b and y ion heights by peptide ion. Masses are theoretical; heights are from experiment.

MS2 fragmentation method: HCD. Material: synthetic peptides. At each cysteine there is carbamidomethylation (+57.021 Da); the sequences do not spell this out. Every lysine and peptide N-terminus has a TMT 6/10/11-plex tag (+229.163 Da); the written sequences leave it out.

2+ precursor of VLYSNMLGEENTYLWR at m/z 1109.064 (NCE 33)
* 175.119:318 y1
* 329.239:999 b1
* 361.198:79 y2
* 442.323:783 b2
* 605.386:386 b3
* 692.418:170 b4
* 806.461:329 b5
* 852.436:136 y6
* 937.501:363 b6
* 981.479:170 y7
* 1050.586:261 b7
* 1107.607:68 b8
* 1167.543:352 y9
* 1236.650:193 b9
* 1280.627:204 y10
* 1365.692:57 b10
* 1411.667:159 y11
* 1525.710:68 y12
* 1612.742:250 y13
* 1775.806:295 y14
* 1888.890:261 y15

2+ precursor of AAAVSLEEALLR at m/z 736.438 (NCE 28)
* 175.119:999 y1
* 301.207:879 b1
* 372.244:609 b2
* 443.282:639 b3
* 472.324:869 y4
* 542.350:699 b4
* 601.367:539 y5
* 629.382:190 b5
* 730.409:160 y6
* 742.466:260 b6
* 843.493:130 y7
* 871.509:390 b7
* 930.525:440 y8
* 1000.551:280 b8
* 1029.594:300 y9
* 1071.588:230 b9
* 1171.668:250 y11
* 1184.672:230 b10
* 1297.756:140 b11

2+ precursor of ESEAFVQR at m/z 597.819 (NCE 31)
* 175.119:999 y1
* 303.178:80 y2
* 359.213:350 b1
* 375.201:10 y6²⁺
* 402.246:50 y3
* 446.245:90 b2
* 549.314:50 y4
* 575.287:390 b3
* 620.352:350 y5
* 646.325:519 b4
* 749.394:60 y6
* 793.393:729 b5
* 836.426:270 y7
* 892.461:440 b6
* 1020.520:230 b7

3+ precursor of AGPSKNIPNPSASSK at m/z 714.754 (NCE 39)
* 301.207:140 b1
* 358.229:100 b2
* 376.276:160 y1
* 403.234:100 y6²⁺
* 450.289:110 b5²⁺
* 455.282:10 b3
* 463.308:160 y2
* 507.311:999 b6²⁺
* 508.782:20 y8²⁺
* 542.314:30 b4
* 563.853:569 b7²⁺
* 612.379:20 b8²⁺
* 621.377:200 y4
* 669.401:340 b9²⁺
* 708.409:160 y5
* 717.927:10 b10²⁺
* 761.443:30 b11²⁺
* 796.962:20 b12²⁺
* 805.462:509 y6
* 840.478:20 b13²⁺
* 893.017:10 y13²⁺
* 899.571:30 b5
* 919.505:70 y7
* 921.528:50 y14²⁺
* 1013.614:150 b6
* 1016.557:340 y8
* 1126.698:50 b7
* 1129.641:20 y9
* 1337.794:30 b9